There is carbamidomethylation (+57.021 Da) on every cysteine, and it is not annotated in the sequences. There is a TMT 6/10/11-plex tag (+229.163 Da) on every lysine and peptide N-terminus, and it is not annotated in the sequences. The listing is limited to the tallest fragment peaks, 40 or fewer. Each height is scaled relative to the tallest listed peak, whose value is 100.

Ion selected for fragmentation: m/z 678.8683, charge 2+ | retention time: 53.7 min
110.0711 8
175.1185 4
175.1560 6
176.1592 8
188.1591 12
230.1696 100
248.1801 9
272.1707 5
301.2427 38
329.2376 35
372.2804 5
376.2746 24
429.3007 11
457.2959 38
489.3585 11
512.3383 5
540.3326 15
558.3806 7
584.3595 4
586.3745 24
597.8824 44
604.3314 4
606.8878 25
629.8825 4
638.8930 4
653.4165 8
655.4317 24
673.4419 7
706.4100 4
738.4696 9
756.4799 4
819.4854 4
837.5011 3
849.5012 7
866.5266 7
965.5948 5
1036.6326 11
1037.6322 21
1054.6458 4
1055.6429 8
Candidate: VQM(+15.99)PS(+79.97)LK, probability 0.90
Mods: oxidation on M3 and phosphorylation on S5
Elemental formula: C51[13C]8H104N11[15N]2O18PS
Calculated mass: 1355.7290 Da
Precursor mass error: -5.1 ppm
Order not shown by the fragments: P4-S5
Explained peaks: 230.1696 cleaved tag; 301.2427 a1; 329.2376 b1; 376.2746 y1; 429.3007 a2; 457.2959 b2; 489.3585 y2; 540.3326 b3-CH4SO; 558.3806 y3-H3PO4; 604.3314 b3; 629.8825 p-H3PO4^2+; 655.4317 y4-H3PO4

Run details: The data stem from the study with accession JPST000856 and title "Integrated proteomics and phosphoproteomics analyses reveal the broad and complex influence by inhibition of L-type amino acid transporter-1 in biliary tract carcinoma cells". The sample derives from Homo sapiens. Digested with trypsin. MS instrument: Q Exactive.